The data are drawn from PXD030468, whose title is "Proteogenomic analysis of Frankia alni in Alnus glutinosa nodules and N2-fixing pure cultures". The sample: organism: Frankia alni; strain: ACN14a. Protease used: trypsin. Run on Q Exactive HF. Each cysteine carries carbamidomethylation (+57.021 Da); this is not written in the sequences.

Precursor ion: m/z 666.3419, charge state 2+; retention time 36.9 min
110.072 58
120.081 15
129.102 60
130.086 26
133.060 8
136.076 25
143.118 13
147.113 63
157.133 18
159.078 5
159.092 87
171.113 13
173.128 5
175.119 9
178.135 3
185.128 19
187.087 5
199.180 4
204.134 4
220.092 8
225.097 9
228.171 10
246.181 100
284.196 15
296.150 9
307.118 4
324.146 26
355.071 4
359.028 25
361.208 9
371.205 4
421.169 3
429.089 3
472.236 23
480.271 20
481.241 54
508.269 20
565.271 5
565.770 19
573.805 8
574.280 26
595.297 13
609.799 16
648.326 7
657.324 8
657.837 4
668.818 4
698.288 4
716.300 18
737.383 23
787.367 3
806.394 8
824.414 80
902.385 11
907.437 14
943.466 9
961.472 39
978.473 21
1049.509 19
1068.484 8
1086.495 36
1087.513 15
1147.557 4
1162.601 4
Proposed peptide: LAWHSAGTFDVK
Confidence: 99%
Elemental formula: C62H90N16O17
Monoisotopic mass: 1330.6670 Da
Error: +1.7 ppm
Intensity explained: 70%
Bonds covered: 8 of 11
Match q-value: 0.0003
Observed mass: 1330.669 Da
Residues whose order the peaks leave open: A6-F9
What each peak is: 110.072: H immonium, 120.081: F immonium, 129.102: y1-H2O, 130.086: y1-NH3, 147.113: y1, 157.133: a2, 159.078: int SA, 159.092: W immonium, 185.128: b2, 225.097: int HS, 228.171: y2-H2O, 246.181: y2, 296.150: int WH-CO, 324.146: int WH, 361.208: y3, 371.205: b3, 421.169: int GTFD, 472.236: y9-H2O^2+, 480.271: a4, 481.241: y9^2+, 508.269: b4, 565.271: y10-H2O^2+, 565.770: y10-NH3^2+, 574.280: y10^2+, 595.297: b5, 609.799: y11^2+, 648.326: b6-H2O, 737.383: y7, 806.394: b8-H2O, 943.466: y9-H2O, 961.472: y9, 1068.484: b10-H2O, 1086.495: b10, 1147.557: y10
Probable co-eluting peptide: GILAADESTGTIGK, 2+, precursor 666.85. Ions: 171.113: b2, 204.134: y2, 284.196: b3, 907.437: y9, 978.473: y10, 1049.509: y11, 1162.601: y12